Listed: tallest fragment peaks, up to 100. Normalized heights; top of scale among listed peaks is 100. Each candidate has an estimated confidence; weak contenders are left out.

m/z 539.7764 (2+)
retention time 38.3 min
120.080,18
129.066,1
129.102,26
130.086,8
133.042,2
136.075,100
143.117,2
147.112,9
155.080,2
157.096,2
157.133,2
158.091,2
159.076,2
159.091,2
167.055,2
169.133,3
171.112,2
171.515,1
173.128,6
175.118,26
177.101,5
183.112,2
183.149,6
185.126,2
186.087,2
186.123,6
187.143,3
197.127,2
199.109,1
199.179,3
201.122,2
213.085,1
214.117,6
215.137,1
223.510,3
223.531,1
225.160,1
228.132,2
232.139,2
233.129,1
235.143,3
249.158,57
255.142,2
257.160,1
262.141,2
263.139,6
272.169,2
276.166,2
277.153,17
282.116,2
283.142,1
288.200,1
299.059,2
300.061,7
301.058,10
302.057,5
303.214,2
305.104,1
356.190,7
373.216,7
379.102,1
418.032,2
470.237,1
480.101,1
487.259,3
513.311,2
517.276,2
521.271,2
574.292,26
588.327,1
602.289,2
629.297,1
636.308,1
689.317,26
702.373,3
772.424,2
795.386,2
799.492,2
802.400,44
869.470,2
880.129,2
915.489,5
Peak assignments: y1 at 175.118; y2 at 276.166; y3 at 373.216; y4 at 487.259; y5 at 574.292; y6 at 689.317; y7 at 802.400; y8 at 915.489; b2 at 277.153; y1-NH3 at 158.091; y3-NH3 at 356.190; y4-NH3 at 470.237; a2 at 249.158; int PT-CO at 171.112; int PT at 199.109; imm(Y) at 136.075
Potential peptides: {"YLLDSNPTR": 0.99}
Modified residues: none; Chemical formula: C47H75N13O16; Error: -6.7 ppm; Backbone bonds with an ion: 8 of 8

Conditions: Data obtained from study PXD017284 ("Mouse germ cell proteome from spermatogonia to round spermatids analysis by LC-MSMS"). Species of origin: Mus musculus. The sample: material: male germ cells; fraction: fraction 2. The proteins had been digested by trypsin. The instrument was Q Exactive HF, and the fragmentation method was HCD.